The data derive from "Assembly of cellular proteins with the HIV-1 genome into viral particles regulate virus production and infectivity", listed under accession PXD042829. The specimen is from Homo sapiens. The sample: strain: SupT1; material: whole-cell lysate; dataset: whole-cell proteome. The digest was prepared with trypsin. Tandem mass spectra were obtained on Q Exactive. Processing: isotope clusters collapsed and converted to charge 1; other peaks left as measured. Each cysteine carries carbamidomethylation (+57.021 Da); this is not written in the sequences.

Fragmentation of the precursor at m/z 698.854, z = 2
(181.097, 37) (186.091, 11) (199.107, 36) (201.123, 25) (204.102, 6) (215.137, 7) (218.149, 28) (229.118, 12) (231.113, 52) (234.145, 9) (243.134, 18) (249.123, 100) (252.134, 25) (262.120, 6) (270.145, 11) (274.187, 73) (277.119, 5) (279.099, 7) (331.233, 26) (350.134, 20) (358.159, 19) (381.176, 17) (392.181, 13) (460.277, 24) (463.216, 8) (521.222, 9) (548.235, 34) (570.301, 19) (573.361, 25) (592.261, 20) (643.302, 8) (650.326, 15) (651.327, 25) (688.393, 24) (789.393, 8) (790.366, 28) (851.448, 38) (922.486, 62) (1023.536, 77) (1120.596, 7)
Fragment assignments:
PT-H2O internal: 181.10
PT internal: 199.11
y2-NH3: 201.12
LE-CO internal: 215.14
y2: 218.15
DL internal: 229.12
LE internal: 243.13
a2: 249.12
PTA-H2O internal: 252.13
PTA internal: 270.15
b2: 277.12
YD internal: 279.10
y3: 331.23
AYD internal: 350.13
DLE internal: 358.16
YDL internal: 392.18
y4: 460.28
AYDL internal: 463.22
YDLE internal: 521.22
PTAYD internal: 548.24
y5: 573.36
y6: 688.39
y7: 851.45
y8: 922.49
y9: 1023.54
y10: 1120.60
Putative peptide: EFPTAYDLEIAK 99%
PTMs: none
Formula: C65H97N13O21
Bonds covered: 9 of 11
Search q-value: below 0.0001
Residues the ladder does not order: E1-F2, A11-K12